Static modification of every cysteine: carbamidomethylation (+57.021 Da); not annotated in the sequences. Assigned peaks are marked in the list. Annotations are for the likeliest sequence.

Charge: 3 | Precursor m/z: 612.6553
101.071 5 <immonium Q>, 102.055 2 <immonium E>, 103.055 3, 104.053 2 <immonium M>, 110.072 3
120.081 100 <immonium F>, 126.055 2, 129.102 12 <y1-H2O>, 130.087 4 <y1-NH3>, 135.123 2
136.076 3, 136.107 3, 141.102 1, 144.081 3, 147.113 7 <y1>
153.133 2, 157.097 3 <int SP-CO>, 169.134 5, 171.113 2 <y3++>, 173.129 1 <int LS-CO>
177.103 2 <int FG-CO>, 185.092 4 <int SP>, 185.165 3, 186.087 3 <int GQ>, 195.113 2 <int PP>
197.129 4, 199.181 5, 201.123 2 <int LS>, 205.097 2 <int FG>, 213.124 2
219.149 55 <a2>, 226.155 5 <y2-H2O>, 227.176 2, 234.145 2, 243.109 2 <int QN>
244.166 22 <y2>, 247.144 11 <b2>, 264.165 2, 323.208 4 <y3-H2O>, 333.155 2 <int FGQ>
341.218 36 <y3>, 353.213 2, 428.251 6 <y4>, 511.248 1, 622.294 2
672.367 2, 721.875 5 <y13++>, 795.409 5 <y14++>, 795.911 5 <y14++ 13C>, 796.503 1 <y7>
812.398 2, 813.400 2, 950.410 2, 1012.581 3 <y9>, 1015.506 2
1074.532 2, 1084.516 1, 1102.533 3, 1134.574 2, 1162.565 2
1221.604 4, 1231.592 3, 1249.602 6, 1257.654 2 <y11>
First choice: FVFGQNMSERVLSPPK (confidence 0.99)
Modifications: none; Monoisotopic mass: 1834.9400 Da; Error: +2.2 ppm; Backbone bonds with an ion: 9 of 15; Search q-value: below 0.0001; Source protein: Ran-binding protein 3 (Ranbp3, Q9CT10); Residues: 245-260; Protein's organism: Mus musculus; Observed mass: 1834.944 Da; Order not fixed by the main ion series: F1-V2, G4-Q5, N6-M7, S8-E9, R10-L12

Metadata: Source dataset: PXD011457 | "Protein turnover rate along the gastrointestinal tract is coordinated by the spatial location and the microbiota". This one is from Mus musculus. Experimental condition: fraction: SAX fraction pH 11. Proteins were digested with trypsin. How were the ions fragmented? By HCD.